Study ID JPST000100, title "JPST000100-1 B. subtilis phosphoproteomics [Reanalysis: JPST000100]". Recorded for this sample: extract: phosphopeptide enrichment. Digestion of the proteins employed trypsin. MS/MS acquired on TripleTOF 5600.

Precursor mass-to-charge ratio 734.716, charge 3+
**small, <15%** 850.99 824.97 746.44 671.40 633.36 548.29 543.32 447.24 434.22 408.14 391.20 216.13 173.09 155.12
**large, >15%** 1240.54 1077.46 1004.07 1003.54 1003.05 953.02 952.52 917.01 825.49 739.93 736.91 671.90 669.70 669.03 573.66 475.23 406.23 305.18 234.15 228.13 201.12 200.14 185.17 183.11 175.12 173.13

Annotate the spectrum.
[(234.15, "y2+"), (305.18, "y3+"), (406.23, "y4+"), (633.36, "y6+"), (746.44, "y7+"), (671.40, "y13++"), (739.93, "y14++"), (824.97, "y16++"), (201.12, "b2+"), (216.13, "y2-H2O+"), (917.01, "y18-H3PO4++"), (952.52, "y19-H3PO4++"), (1003.05, "y20-H3PO4++"), (183.11, "b2-H2O+"), (173.13, "a2+"), (173.09, "internal TA"), (200.14, "internal VQ-CO"), (228.13, "internal VQ"), (671.90, "y13++ isotope"), (953.02, "y19-H3PO4++ isotope"), (1003.54, "y20-H3PO4++ isotope")]

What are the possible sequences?
#1 VTADS(ph)GIHARPATVLVQTASK (prob. 0.99)